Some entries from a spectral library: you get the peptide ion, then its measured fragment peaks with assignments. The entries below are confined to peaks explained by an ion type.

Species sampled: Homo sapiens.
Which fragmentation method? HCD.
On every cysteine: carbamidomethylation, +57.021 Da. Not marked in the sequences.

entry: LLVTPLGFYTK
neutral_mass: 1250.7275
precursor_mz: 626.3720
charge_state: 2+
mzs: [227.175, 199.180, 825.449, 1025.565, 926.498, 413.229, 201.123, 120.081, 326.243, 185.164, 615.312, 147.113, 411.224, 136.076, 129.102, 173.128, 213.160, 427.290, 728.393, 143.118, 211.144, 130.086, 314.207, 558.292, 183.149, 463.750, 268.166, 171.112, 679.342, 296.196, 504.281]
intensities: [100, 100, 62, 36, 36, 25, 20, 19, 15, 15, 14, 14, 11, 10, 10, 10, 10, 10, 9, 8, 8, 6, 6, 5, 5, 5, 3, 3, 3, 3, 3]
assignment: ["b2", "a2", "y7", "y9", "y8", "y7++", "internal VT", "imm F", "b3", "internal LV-CO", "y5", "y1", "y3", "imm Y", "y1-H2O", "internal VT-CO", "internal LV", "b4", "y6", "internal LG-CO", "internal PL", "y1-NH3", "internal LVT", "y4", "internal PL-CO", "y8++", "internal PLG", "internal LG", "internal PLGFYT", "internal LVT-H2O", "y9-H2O++"]
Assignment confidence: 0.99

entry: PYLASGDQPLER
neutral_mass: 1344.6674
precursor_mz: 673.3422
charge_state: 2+
mzs: [261.124, 233.129, 972.476, 901.440, 1085.561, 642.357, 374.208, 814.407, 1249.627, 1248.628, 514.301, 136.076, 175.119, 445.242, 625.335, 249.159, 277.154, 417.249, 757.378, 497.273, 704.326, 884.413, 624.349, 211.145, 260.087, 185.129, 158.092]
intensities: [100, 99, 76, 71, 67, 41, 34, 25, 18, 17, 17, 16, 15, 9, 9, 7, 6, 5, 3, 2, 2, 2, 2, 2, 1, 1, 1]
assignment: ["b2", "a2", "y9", "y8", "y10", "y5", "b3", "y7", "y11 isotope", "y11", "y4", "imm Y", "y1", "b4", "y5-NH3", "internal YL-CO", "internal YL", "y3", "y6", "y4-NH3", "b7", "y8-NH3", "y5-H2O", "internal PL", "internal SGD", "internal LA", "y1-NH3"]
Assignment confidence: 0.99

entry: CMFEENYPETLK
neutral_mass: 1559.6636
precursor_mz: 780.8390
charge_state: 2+
mzs: [264.084, 587.338, 1269.592, 292.078, 120.081, 1122.529, 439.145, 993.488, 147.113, 750.400, 864.443, 361.244, 133.044, 328.150, 129.102, 260.198, 277.120, 130.086, 227.102, 771.828, 231.098]
intensities: [100, 98, 80, 74, 64, 39, 38, 36, 31, 24, 24, 20, 18, 11, 10, 10, 9, 7, 6, 6, 5]
assignment: ["a2", "y5", "y10", "b2", "imm F", "y9", "b3", "y8", "y1", "y6", "y7", "y3", "a1", "internal PET", "y1-H2O", "y2", "internal FE", "y1-NH3", "internal PE", "parent-H2O++", "internal ET"]
Assignment confidence: 0.99

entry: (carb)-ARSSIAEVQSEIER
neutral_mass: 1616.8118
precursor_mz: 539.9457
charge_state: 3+
mzs: [758.379, 633.322, 761.379, 629.337, 558.299, 744.358, 175.119, 857.443, 546.290, 417.247, 860.448, 730.384, 743.366, 228.134, 530.306, 304.159, 201.123, 445.217, 183.113, 201.087, 601.345, 829.450, 372.189, 528.278, 381.190, 989.488, 400.221, 173.093]
intensities: [100, 78, 54, 45, 29, 25, 18, 18, 15, 14, 14, 13, 11, 11, 9, 7, 5, 5, 4, 4, 4, 4, 3, 3, 3, 3, 3, 2]
assignment: ["b7", "y5", "y6", "b6", "b5", "y6-NH3", "y1", "b8", "y4", "y3", "y7", "a7", "y6-H2O", "internal VQ", "a5", "y2", "internal SI", "b4", "internal SI-H2O", "internal AE", "a6", "a8", "y6-H2O++", "y4-H2O", "y6++", "y8", "y3-NH3", "internal AE-CO"]
Assignment confidence: 0.99

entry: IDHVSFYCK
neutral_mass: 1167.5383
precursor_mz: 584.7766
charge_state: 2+
mzs: [110.072, 704.306, 470.721, 366.177, 86.097, 307.143, 803.373, 253.093, 129.102, 147.113, 528.235, 84.081, 133.043, 136.076, 237.134, 130.086, 209.140, 470.207, 348.167, 575.768, 352.161, 201.124, 617.275, 465.245, 289.132, 229.118, 940.431, 862.406, 120.081, 699.345, 519.228, 681.334, 437.249, 1055.457, 324.099, 398.174, 290.114, 552.275, 225.098, 235.107, 534.264, 338.182]
intensities: [100, 86, 80, 79, 73, 63, 48, 47, 46, 45, 41, 37, 36, 33, 30, 27, 27, 25, 25, 20, 15, 15, 15, 15, 14, 9, 9, 9, 9, 8, 8, 8, 8, 7, 7, 4, 4, 4, 4, 4, 4, 3]
assignment: ["imm H", "y5", "y7++", "b3", "imm L/I", "y2", "y6", "internal DH", "y1-H2O", "y1", "y8++", "imm K-NH3", "imm C(cam)", "imm Y", "internal HV", "y1-NH3", "internal HV-CO", "y3", "b3-H2O", "parent-H2O++", "internal DHV", "a2", "y4", "b4", "y2-H2O", "b2", "y7", "b7", "imm F", "b6", "y8-H2O++", "b6-H2O", "a4", "y8", "internal YC", "internal SFY", "y2-NH3", "b5", "internal DH-CO", "internal SF", "b5-H2O", "a3"]
Assignment confidence: 0.99